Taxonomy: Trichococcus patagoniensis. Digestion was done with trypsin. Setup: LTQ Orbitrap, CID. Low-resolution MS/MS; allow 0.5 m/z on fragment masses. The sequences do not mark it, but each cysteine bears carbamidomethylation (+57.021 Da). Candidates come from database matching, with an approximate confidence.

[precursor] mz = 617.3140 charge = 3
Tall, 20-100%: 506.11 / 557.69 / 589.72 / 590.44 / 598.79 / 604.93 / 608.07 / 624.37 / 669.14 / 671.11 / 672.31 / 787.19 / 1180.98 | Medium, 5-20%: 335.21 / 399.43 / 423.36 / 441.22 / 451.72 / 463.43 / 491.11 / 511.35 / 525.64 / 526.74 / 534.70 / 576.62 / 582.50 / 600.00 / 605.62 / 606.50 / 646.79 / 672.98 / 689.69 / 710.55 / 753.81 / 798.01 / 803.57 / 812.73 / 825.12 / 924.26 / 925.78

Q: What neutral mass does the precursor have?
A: 1848.920 Da; that is (m/z − 1.00728) times 3.

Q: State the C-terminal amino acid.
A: It is arginine (R).

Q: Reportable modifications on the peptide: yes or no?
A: Yes. The peptide carries the following: oxidation on M15.

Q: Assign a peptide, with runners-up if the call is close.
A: MLIAELPGVGAEYPM(+15.99)SR
Confidence in the match: confident

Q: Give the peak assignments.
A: y4 = 506.11 | y5 +Y = 669.14 | y5 2+ = 335.21 | y6 +E = 798.01 | y6 2+ = 399.43 | y8 2+ +GA = 463.43 | y11 2+ +PGV = 590.44 | y12 2+ +L = 646.79 | y15 2+ +IAE = 803.57 | b6 = 671.11 | b8 +PG = 825.12 | b9 +V = 924.26 | b10 2+ +G = 491.11 | b13 2+ +AEY = 672.98